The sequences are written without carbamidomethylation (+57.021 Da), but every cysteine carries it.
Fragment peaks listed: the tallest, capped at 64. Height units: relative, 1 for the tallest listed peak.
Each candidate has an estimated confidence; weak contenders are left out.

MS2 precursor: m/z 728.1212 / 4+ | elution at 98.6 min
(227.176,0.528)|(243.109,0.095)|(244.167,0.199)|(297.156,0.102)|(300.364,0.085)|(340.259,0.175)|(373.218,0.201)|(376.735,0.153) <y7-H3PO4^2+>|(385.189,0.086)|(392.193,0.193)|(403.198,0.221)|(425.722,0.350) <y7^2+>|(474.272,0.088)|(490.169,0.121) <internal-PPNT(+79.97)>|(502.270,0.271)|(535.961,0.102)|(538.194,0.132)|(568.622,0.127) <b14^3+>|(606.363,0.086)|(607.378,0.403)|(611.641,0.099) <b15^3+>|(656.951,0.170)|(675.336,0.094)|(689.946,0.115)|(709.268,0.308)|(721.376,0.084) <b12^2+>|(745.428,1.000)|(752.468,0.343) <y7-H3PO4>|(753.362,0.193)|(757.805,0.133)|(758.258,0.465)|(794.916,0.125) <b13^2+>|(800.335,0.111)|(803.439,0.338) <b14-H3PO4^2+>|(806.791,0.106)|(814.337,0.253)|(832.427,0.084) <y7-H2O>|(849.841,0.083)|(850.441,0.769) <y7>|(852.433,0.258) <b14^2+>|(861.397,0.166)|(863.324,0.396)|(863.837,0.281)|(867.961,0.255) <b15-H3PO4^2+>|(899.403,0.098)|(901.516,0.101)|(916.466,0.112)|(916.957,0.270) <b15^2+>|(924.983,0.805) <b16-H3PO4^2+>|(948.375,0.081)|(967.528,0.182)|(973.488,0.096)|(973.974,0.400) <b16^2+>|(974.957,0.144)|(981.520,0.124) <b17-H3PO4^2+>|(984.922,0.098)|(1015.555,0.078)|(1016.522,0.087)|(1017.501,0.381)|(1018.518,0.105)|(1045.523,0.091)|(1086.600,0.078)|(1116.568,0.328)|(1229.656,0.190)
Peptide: R(+6.02)VS(+79.97)FGGHLR(+6.02)PELFDENLPPNT(+79.97)PLK(+4.03) (85%)
Modifications: a heavy SILAC label on R1, phosphorylation on S3, a heavy SILAC label on R9, phosphorylation on T21 and a SILAC label on K24; Molecular formula: C112[13C]12H191[2H]4N35O41P2; Theoretical neutral mass: 2908.4379 Da; Intensity explained: 34%; Cleavages seen: 6 of 23; Protein match: Proliferation marker protein Ki-67 (MKI67, P46013); Protein positions: 505-528; Protein's organism: Homo sapiens; Measured neutral mass: 2908.456 Da; Order not fixed by the main ion series: R1-L12, P18-K24

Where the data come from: Sample organism: Homo sapiens. Recorded for this sample: strain: Jurkat (CD22BBz CAR clone) co-incubated with NALM6; material: cells; time: 15 min co-incubation; extract: phosphopeptides (TiO2 and Fe-NTA enrichment); fraction: high pH fraction 11. The protein sample was treated with trypsin for digestion. Which instrument and fragmentation? Q Exactive HF-X and HCD.